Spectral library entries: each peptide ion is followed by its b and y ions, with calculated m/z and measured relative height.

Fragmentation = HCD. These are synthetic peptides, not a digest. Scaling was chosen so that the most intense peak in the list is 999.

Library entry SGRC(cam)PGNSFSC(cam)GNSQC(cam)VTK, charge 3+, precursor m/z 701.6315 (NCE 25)
147.11 222 y1+
248.16 239 y2+
408.67 526 b8++
482.21 197 b9++
525.72 339 b10++
527.23 231 y9++
570.74 158 y10++
691.27 147 b13++
722.35 270 y6+
729.31 343 b7+
816.34 385 b8+
836.39 334 y7+
878.83 190 b16++
893.41 999 y8+
963.41 344 b9+
1050.44 244 b10+
1053.45 852 y9+
1140.48 978 y10+

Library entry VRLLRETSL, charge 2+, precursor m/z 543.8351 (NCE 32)
132.10 265 y1+
219.13 455 y2+
256.18 242 b2+
319.73 226 b5++
320.18 39 y3+
369.26 77 b3+
384.25 359 b6++
434.77 121 b7++
478.29 333 b8++
482.34 160 b4+
494.30 202 y8++
605.33 165 y5+
718.41 353 y6+
831.49 999 y7+

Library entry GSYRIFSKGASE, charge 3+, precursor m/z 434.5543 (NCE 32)
145.06 236 b2+
148.06 420 y1+
232.62 116 b4++
235.09 317 y2+
363.15 28 y4+
464.23 423 b4+
470.26 35 b8++
491.25 188 y5+
497.77 155 y9++
498.77 55 b9++
534.29 67 b10++
577.31 201 b5+
577.80 36 b11++
578.28 523 y6+
579.30 999 y10++
622.82 89 y11++
724.38 142 b6+
725.35 156 y7+
811.41 116 b7+
838.43 35 y8+
939.50 38 b8+

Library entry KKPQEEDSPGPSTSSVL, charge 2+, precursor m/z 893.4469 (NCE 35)
132.10 93 y1+
231.17 359 y2+
257.20 795 b2+
482.31 114 b4+
520.26 87 b9++
548.77 181 b10++
597.29 335 b11++
611.35 193 b5+
640.81 401 b12++
690.37 136 y7+
691.33 326 b13++
734.85 201 b14++
740.39 175 b6+
778.37 305 b15++
827.90 235 b16++
844.44 681 y9+
855.42 488 b7+
931.47 151 y10+
942.45 999 b8+
1039.51 163 b9+
1096.53 875 b10+
1280.61 175 b12+

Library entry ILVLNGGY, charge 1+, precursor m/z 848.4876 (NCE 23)
182.08 20 y1+
227.18 192 b2+
239.10 15 y2+
296.12 45 y3+
326.24 786 b3+
410.17 490 y4+
439.33 396 b4+
523.25 999 y5+
553.37 647 b5+
610.39 320 b6+
622.32 566 y6+
667.41 362 b7+
735.40 46 y7+